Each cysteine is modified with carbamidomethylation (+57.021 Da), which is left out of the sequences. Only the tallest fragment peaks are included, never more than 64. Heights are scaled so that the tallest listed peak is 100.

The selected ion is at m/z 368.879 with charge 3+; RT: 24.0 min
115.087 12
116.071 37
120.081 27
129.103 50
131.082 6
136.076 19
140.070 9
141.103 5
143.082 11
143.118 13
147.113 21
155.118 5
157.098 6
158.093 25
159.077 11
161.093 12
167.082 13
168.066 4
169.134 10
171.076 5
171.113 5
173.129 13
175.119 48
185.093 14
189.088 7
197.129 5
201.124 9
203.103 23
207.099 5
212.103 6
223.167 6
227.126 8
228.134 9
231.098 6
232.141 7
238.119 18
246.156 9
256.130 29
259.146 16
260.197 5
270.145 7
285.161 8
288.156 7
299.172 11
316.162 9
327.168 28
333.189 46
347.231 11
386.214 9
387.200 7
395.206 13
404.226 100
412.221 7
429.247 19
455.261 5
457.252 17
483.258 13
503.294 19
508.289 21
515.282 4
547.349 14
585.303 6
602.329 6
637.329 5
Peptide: FKPSAAVASAR
Confidence: high
Modifications: none
Molecular formula: C49H81N15O14
Share of listed intensity explained: 43%
Backbone bonds with an ion: 5 of 10
Neutral mass: 1103.615 Da
Stretches of unproven order: F1-A6
Annotation: 120.081 -> immonium F; 158.093 -> y(1)-NH3; 175.119 -> y(1); 238.119 -> PSA-H2O internal; 246.156 -> y(2); 256.130 -> PSA internal; 259.146 -> b(2)-NH3; 316.162 -> y(3)-NH3; 327.168 -> PSAA internal; 333.189 -> y(3); 386.214 -> y(4)-H2O; 387.200 -> y(4)-NH3; 404.226 -> y(4); 503.294 -> y(5); 585.303 -> b(6)-NH3; 602.329 -> b(6)

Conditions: Sample conditions: material: cell pellet. The enzyme used for digestion was trypsin. The instrument used was Q Exactive.